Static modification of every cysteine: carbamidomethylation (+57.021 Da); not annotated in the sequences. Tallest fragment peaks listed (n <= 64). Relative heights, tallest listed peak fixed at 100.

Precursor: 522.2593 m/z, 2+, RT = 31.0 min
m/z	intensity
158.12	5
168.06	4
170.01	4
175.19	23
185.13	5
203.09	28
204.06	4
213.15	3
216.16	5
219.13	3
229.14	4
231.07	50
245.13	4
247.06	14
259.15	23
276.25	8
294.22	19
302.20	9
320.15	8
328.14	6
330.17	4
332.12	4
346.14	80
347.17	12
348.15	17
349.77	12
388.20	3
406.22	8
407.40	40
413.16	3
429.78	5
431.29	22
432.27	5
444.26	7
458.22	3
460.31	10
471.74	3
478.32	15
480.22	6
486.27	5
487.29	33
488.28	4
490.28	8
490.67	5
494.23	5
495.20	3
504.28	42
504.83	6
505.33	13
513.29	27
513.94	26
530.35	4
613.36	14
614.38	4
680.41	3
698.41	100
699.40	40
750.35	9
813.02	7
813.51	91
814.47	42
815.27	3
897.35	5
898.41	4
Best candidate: TEDPAVHFK
Confidence: 99%
Modifications: none; Molecular formula: C47H70N12O15; Precursor error: -4.1 ppm; Intensity explained: 60%; From protein: Clathrin heavy chain (AB1Y20_005212, A0AB34J4Q6); Residues: 123-131; Species: Prymnesium parvum; Measured neutral mass: 1042.504 Da
Explained peaks: y2 = 294.22; y3 = 431.29; y4 = 530.35; y6 = 698.41; y6(2+) = 349.77; y7 = 813.51; y7(2+) = 407.40; y8(2+) = 471.74; b2 = 231.07; b3 = 346.14; b6 = 613.36; b7 = 750.35; b8 = 897.35; y2-H2O = 276.25; y3-H2O = 413.16; y6-H2O = 680.41; b2-H2O = 213.15; b3-H2O = 328.14; a2 = 203.09; a5 = 486.27; y3 M+1 = 432.27; b6 M+1 = 614.38; y6 M+1 = 699.40; y7 M+1 = 814.47

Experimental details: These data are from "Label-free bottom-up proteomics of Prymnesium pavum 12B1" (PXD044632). Derived from Prymnesium parvum. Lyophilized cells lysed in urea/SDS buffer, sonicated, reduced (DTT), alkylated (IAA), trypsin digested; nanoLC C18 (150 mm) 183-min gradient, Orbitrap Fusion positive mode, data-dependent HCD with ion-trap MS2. Sample conditions: strain: 12B1; material: lyophilized cell pellet; extract: tryptic peptides (urea/SDS lysate). The sample was digested using trypsin. Run on Orbitrap Fusion, fragmented with CID. Fragments were measured at unit resolution, so match them within 0.5 m/z.